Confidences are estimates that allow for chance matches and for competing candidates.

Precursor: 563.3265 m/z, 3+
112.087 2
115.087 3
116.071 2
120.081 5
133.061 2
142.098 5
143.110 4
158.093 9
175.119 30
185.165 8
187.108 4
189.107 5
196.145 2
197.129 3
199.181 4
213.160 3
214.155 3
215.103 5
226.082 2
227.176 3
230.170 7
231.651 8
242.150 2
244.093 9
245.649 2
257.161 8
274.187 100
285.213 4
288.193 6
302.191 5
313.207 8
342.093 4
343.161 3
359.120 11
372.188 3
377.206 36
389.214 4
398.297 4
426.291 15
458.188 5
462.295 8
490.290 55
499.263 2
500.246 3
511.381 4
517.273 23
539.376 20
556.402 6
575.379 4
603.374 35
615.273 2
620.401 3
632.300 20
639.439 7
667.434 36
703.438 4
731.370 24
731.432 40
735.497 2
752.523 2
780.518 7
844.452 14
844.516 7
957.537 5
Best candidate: (+229.16)-M(+15.99)LLQILVDQDVR (confidence 0.99)
Precursor mass error: +2.1 ppm | Bonds covered: 11 of 11 | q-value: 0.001 | Observed mass: 1686.958 Da
Labelled peaks: 175.119 (y1), 274.187 (y2), 389.214 (y3), 517.273 (y4), 632.300 (y5), 731.370 (y6), 844.452 (y7), 957.537 (y8), 377.206 (b1), 490.290 (b2), 603.374 (b3), 731.432 (b4), 844.516 (b5), 158.093 (y1-NH3), 257.161 (y2-NH3), 372.188 (y3-NH3), 499.263 (y4-H2O), 500.246 (y4-NH3), 615.273 (y5-NH3), 426.291 (b2-CH4SO), 539.376 (b3-CH4SO), 667.434 (b4-CH4SO), 780.518 (b5-CH4SO), 462.295 (a2), 575.379 (a3), 703.438 (a4), 185.165 (int(LV-CO)), 187.108 (int(VD-CO)), 199.181 (int(LL-CO)), 213.160 (int(LV)), 214.155 (int(LQ-CO)), 215.103 (int(VD)), 227.176 (int(LL)), 242.150 (int(LQ)), 244.093 (int(DQ)), 343.161 (int(VDQ)), 359.120 (int(DQD)), 458.188 (int(VDQD)), 112.087 (imm R-NH3), 230.170 (tag ion)

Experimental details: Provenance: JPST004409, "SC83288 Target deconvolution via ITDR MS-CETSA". The specimen is from Plasmodium falciparum. Target deconvolution of the antimalarial compound SC83288 in live Plasmodium falciparum using isothermal dose-response mass spectrometry cellular thermal shift assay (ITDR-MS-CETSA). Cells were treated with a 10-point drug concentration range plus DMSO, heated at one of four temperatures (37, 50, 55, 60 °C), and the dose series was multiplexed by TMT labelling and split into 20 high-pH fractions per temperature. Experimental condition: run type: fraction series; material: live cells; treatment: SC83288 dose series and vehicle (DMSO); thermal challenge temperature: 37 °C; TMT channels: 10-point SC83288 concentration range and DMSO; fraction: 8. The peptides come from proteins digested with trypsin. Peptides were fragmented with HCD and the spectra were recorded on Q Exactive.